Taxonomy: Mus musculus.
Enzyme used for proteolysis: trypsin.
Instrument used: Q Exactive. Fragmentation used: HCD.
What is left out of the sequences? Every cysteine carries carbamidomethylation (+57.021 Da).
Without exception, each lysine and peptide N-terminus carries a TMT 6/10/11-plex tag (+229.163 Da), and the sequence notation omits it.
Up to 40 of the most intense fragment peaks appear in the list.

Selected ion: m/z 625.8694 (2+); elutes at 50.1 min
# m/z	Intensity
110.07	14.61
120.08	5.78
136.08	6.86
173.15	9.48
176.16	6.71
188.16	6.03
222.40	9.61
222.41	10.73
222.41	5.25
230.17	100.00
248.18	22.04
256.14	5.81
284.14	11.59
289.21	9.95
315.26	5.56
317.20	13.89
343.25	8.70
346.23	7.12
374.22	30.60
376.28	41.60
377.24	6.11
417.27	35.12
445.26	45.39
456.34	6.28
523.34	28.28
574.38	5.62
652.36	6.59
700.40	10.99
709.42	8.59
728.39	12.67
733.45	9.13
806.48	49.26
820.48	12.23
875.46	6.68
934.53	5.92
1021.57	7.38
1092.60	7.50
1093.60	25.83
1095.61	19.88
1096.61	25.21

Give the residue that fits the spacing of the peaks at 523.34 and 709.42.
Here the gap is 186.08, a match for tryptophan (W) with its residue mass of 186.08.

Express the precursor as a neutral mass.
1249.724 Da, which is the difference m/z − 1.00728 multiplied by 2.

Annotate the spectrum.
immonium F at 120.08; intact tag at 230.17; int. PW-CO at 256.14; int. PW at 284.14; a1 at 289.21; b1 at 317.20; a2 at 346.23; b2 at 374.22; y1 at 376.28; a3 at 417.27; b3 at 445.26; y2 at 523.34; a5 at 700.40; y3 at 709.42; b5 at 728.39; y4 at 806.48; b6 at 875.46; y6 at 934.53

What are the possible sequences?
- SGAPWFK [high, 99%]